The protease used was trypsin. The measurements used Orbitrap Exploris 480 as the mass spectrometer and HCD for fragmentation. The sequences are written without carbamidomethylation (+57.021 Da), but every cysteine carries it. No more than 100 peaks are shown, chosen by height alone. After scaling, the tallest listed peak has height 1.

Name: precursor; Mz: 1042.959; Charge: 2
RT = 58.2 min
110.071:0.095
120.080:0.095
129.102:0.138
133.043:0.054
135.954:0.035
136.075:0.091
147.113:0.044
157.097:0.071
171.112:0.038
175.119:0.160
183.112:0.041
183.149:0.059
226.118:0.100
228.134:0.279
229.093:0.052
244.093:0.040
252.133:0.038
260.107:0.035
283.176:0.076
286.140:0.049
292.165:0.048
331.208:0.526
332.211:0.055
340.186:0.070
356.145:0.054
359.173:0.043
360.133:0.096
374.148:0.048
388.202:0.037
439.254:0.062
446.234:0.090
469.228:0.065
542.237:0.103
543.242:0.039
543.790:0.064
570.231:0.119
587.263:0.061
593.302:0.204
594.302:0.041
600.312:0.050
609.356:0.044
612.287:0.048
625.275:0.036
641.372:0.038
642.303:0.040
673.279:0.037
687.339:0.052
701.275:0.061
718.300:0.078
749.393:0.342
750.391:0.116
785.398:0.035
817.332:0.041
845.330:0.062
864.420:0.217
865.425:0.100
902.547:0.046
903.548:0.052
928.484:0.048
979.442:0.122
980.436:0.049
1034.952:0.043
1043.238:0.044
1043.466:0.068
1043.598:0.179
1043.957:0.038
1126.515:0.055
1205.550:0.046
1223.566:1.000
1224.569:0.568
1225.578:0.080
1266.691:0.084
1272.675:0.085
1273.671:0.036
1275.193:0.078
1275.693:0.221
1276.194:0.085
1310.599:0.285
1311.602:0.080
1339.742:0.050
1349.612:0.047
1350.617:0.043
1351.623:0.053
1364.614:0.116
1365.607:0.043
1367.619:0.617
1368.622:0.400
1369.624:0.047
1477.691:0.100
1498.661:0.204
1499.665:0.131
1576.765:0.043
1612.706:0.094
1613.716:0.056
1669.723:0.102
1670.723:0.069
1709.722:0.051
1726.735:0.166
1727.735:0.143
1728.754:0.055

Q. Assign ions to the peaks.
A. 175.119: y1, 331.208: y3, 446.234: y4, 593.302: y5, 749.393: y7, 864.420: y8, 979.442: y9, 1126.515: y10, 1223.566: y11, 612.287: y11++, 1310.599: y12, 1367.619: y13, 1498.661: y14, 1612.706: y15, 1669.723: y16, 1726.735: y17, 157.097: b2, 228.134: b3, 359.173: b4, 587.263: b7, 718.300: b8, 1205.550: y11-H2O, 1349.612: y13-H2O, 1709.722: y17-NH3, 570.231: b7-NH3, 701.275: b8-NH3, 845.330: b10-NH3, 129.102: a2, 229.093: int. GGN, 260.107: int. GAM, 360.133: int. MGGN, 120.080: immonium F, 332.211: y3 M+1, 594.302: y5 M+1, 750.391: y7 M+1, 865.425: y8 M+1, 1224.569: y11 M+1, 1225.578: y11 M+2, 1311.602: y12 M+1, 1350.617: y13-H2O M+1, 1351.623: y13-H2O M+2, 1368.622: y13 M+1, 1369.624: y13 M+2, 1499.665: y14 M+1, 1613.716: y15 M+1, 1670.723: y16 M+1, 1727.735: y17 M+1

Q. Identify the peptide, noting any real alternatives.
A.
- VGAMGGNMGSPFDDGVFDGVR, probability 99%

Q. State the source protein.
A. Jacalin-type lectin domain-containing protein (HID58_028440, A0ABQ8CA91, Brassica napus), residues 8 to 28 (shared; other genes: 3).

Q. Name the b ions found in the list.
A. b2, b3, b4, b7 and b8.

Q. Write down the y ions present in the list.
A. y1, y3, y4, y5, y7, y8, y9, y10, y11, y12, y13, y14, y15, y16 and y17.